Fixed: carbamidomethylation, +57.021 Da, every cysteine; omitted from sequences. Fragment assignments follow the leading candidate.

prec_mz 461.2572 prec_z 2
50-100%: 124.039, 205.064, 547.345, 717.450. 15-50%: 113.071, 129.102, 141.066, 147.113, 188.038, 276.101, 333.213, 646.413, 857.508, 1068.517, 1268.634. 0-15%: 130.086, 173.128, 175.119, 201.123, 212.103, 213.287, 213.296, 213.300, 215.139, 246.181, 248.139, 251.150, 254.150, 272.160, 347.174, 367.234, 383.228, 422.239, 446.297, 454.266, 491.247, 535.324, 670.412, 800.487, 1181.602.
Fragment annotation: 717.45 [y7], 205.06 [b2], 547.35 [y5], 141.07 [b2-CH4SO], 646.41 [y6], 333.21 [y3], 276.10 [b3], 147.11 [y1], 129.10 [y1-H2O], 800.49 [y8-CH4SO], 173.13 [internal VT-CO], 446.30 [y4], 201.12 [internal VT], 130.09 [y1-NH3], 212.10 [b3-CH4SO], 272.16 [internal AVT], 246.18 [y2], 254.15 [internal AVT-H2O], 215.14 [y4-NH3²⁺]
Candidate peptides: {"GM[+15.9949]AVTISVK": "secure, 99%"}
Modifications: oxidation on M2 | Backbone bonds with an ion: 7 of 8 | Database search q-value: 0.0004 | Protein match: Interleukin-18 (IL18, Q14116) | Location: 95-103 | Neutral mass: 920.500 Da

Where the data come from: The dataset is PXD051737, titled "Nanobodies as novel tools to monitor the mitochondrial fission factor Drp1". In terms of species, the sample is from Homo sapiens. Conditions of this sample: strain: U2OS; material: cell lysate pull-down (bound fraction); extract: nanotrap immunoprecipitation. Proteolysis was carried out with trypsin. Measurements were performed with Q Exactive HF as the instrument. The peak lists were processed by MaxQuant, which moves fragments of known charge to their 1+ m/z.